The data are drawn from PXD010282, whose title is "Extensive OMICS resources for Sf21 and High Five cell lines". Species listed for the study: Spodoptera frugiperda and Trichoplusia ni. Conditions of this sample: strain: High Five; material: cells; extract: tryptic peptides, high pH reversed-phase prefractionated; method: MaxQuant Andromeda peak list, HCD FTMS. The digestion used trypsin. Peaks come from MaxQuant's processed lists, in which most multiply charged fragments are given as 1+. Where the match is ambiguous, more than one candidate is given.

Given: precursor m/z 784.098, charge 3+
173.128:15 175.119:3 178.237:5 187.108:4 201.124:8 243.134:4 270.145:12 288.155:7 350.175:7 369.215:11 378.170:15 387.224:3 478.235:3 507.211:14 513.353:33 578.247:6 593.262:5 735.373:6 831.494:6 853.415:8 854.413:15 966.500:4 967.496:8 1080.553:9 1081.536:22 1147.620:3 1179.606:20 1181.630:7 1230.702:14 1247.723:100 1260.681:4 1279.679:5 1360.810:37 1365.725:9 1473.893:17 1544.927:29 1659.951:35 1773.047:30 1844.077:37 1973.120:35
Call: C(triox)LIEALDAILPPARPTDKPLR 85%
Chemical formula: C103H176N28O32S; Calculated mass: 2349.2726 Da; Share of listed intensity explained: 68%; Precursor neutral mass: 2349.272 Da; Residues the ladder does not order: C1-I3, P11-D17, K18-L20
Fragment ions: [(175.119, "y1"), (243.134, "internal IE"), (350.175, "a3"), (378.170, "b3"), (507.211, "b4"), (513.353, "y4"), (578.247, "b5"), (1230.702, "y11-NH3"), (1247.723, "y11"), (1360.810, "y12"), (1473.893, "y13"), (1544.927, "y14"), (1659.951, "y15"), (1773.047, "y16"), (1844.077, "y17"), (1973.120, "y18")]